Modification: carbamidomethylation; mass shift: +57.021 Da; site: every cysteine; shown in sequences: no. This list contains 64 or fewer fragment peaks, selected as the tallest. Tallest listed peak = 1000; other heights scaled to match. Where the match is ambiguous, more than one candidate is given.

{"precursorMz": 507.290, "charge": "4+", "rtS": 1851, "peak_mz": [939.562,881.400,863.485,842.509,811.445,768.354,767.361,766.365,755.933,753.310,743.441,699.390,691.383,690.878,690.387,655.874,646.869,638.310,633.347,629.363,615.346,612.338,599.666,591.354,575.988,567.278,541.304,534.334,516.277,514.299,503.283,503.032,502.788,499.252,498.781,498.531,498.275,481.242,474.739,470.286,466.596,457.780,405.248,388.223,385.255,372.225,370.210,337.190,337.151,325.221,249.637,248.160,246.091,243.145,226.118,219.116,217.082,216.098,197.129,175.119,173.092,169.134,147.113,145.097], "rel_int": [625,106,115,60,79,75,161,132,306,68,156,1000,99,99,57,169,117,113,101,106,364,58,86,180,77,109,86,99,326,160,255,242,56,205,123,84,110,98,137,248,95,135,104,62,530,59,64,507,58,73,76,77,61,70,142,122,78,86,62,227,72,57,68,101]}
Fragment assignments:
m/z 175.119: y1
m/z 385.255: y3
m/z 514.299: y4
m/z 615.346: y5
m/z 743.441: y6
m/z 372.225: y6++
m/z 842.509: y7
m/z 939.562: y8
m/z 470.286: y8++
m/z 534.334: y9++
m/z 591.354: y10++
m/z 655.874: y11++
m/z 699.390: y12++
m/z 466.596: y12+++
m/z 755.933: y13++
m/z 863.485: y15++
m/z 575.988: y15+++
m/z 599.666: y16+++
m/z 633.347: y17+++
m/z 388.223: b4
m/z 516.277: b5
m/z 629.363: b6
m/z 646.869: y11-H2O++
m/z 690.387: y12-H2O++
m/z 690.878: y12-NH3++
m/z 811.445: y14-NH3++
m/z 370.210: b4-H2O
m/z 499.252: b5-NH3
m/z 249.637: b5-H2O++
m/z 612.338: b6-NH3
m/z 502.788: precursor-H2O++++
m/z 503.032: precursor-NH3++++
m/z 145.097: internal TA-CO
m/z 169.134: internal PV-CO
m/z 173.092: internal TA
m/z 197.129: internal PV
m/z 216.098: internal SQ
m/z 217.082: internal SE
m/z 243.145: internal NK
m/z 325.221: internal KPV
m/z 503.283: precursor-NH3++++ 13C
m/z 691.383: y12-NH3++ 13C
Putative IDs:
#1 KTASQLSENKPVKTEPLR (prob. 0.99)
Modifications: none
Theoretical neutral mass: 2025.1219 Da
Intensity explained: 73%
Bonds covered: 16 of 17
Protein: NK-tumor recognition protein (NKTR, P30414)
Organism: Homo sapiens
Precursor neutral mass: 2025.131 Da
Residues whose order the peaks leave open: P16-L17

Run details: Sample from Homo sapiens. Experimental condition: strain: HEK293T; material: cells. The enzyme used for digestion was trypsin. Which fragmentation method? HCD.